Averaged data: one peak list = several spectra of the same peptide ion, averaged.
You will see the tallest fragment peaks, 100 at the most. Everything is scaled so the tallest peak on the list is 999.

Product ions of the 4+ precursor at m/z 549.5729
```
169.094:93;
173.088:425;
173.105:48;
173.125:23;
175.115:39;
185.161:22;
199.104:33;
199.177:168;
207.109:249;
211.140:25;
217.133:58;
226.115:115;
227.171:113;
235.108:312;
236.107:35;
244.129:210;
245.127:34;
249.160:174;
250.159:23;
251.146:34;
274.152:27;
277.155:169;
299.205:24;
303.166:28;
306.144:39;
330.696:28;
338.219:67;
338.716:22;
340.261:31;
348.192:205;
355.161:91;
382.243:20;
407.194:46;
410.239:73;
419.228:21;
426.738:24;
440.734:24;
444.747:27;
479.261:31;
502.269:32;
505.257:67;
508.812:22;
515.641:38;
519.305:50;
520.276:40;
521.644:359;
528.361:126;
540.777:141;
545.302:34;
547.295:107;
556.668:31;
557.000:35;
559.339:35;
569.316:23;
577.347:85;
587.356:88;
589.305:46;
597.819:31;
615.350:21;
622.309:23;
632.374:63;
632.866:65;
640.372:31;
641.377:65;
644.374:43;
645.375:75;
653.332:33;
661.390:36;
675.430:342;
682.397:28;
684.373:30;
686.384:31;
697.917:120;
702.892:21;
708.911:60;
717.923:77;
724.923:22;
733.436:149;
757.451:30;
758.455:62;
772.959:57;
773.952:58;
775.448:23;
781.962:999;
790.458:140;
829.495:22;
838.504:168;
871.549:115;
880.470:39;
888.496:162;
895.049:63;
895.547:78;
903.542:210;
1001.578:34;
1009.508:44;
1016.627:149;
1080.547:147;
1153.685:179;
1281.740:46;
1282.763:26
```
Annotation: 528.36 [y4]; 675.43 [y5]; 338.22 [y5^2]; 790.46 [y6]; 903.54 [y7]; 1016.63 [y8]; 508.81 [y8^2]; 1153.69 [y9]; 577.35 [y9^2]; 1281.74 [y10]; 641.38 [y10^2]; 697.92 [y11^2]; 733.44 [y12^2]; 781.96 [y13^2]; 521.64 [y13^3]; 838.50 [y14^2]; 559.34 [y14^3]; 895.05 [y15^2]; 244.13 [b3]; 407.19 [b4]; 520.28 [b5]; 632.37 [y10-18^2]; 632.87 [y10-17^2]; 724.92 [y12-17^2]; 772.96 [y13-18^2]; 829.50 [y14-18^2]; 502.27 [b5-18]; 615.35 [b6-18]; 169.09 [int PA]; 199.18 [int LL-28]; 207.11 [int AY-28]; 211.14 [int LP]; 217.13 [int FP-28]; 227.17 [int LL]; 235.11 [int AY]; 245.13 [int FP]; 249.16 [int YL-28]; 251.15 [int HL]; 277.16 [int YL]; 306.14 [int AAY]; 348.19 [int AYL]; 410.24 [int PALQ]; 419.23 [int AAYL]; 479.26 [int HLLD]; 547.30 [int PALQH]; 236.11 [int AY M+1]; 250.16 [int YL-28 M+1]; 338.72 [y5^2 M+1]; 895.55 [y15^2 M+1]; 1282.76 [y10 M+1]
Leading candidate: TAAYLLPALQHLLDFPRKK
Confidence in the match: confident
Elemental formula: C104H167N27O25
Calculated monoisotopic mass: 2194.2626 Da
Explained intensity: 68%
Protein match: ATP-dependent RNA helicase SrmB (srmB, P21507)
Species: Escherichia coli

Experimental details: Source organism: Escherichia coli. How were the ions fragmented? By HCD.